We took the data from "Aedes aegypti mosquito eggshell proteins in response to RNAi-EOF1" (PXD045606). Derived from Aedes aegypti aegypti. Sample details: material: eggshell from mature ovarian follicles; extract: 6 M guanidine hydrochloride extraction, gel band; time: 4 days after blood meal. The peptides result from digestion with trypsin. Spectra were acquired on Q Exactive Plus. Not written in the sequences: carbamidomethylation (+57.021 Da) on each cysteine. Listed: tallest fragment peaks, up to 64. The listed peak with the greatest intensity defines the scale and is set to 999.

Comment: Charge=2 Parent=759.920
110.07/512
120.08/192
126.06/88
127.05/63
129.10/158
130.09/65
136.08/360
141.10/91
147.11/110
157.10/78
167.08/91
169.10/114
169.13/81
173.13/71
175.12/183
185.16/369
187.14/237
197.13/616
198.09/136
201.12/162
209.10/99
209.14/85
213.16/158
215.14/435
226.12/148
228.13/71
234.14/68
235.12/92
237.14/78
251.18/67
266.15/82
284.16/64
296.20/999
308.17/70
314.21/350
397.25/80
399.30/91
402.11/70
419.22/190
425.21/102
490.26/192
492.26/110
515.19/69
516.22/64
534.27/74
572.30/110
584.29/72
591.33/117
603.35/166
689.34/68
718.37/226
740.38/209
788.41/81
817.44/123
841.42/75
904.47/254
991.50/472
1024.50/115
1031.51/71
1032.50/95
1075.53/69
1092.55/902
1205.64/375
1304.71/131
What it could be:
  ITVITSSVDLANASK [0.99]
Modified residues: none; Chemical formula: C65H115N17O24; Explained intensity: 60%; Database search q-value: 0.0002; Order not fixed by the main ion series: I1-T2, N12-A13
Peaks accounted for:
- 147.11: y1
- 234.14: y2
- 419.22: y4
- 490.26: y5
- 603.35: y6
- 718.37: y7
- 817.44: y8
- 904.47: y9
- 991.50: y10
- 1092.55: y11
- 1205.64: y12
- 1304.71: y13
- 215.14: b2
- 314.21: b3
- 129.10: y1-18
- 130.09: y1-17
- 1075.53: y11-17
- 197.13: b2-18
- 296.20: b3-18
- 187.14: a2
- 173.13: int. TV-28
- 185.16: int. VI-28
- 201.12: int. TV
- 213.16: int. VI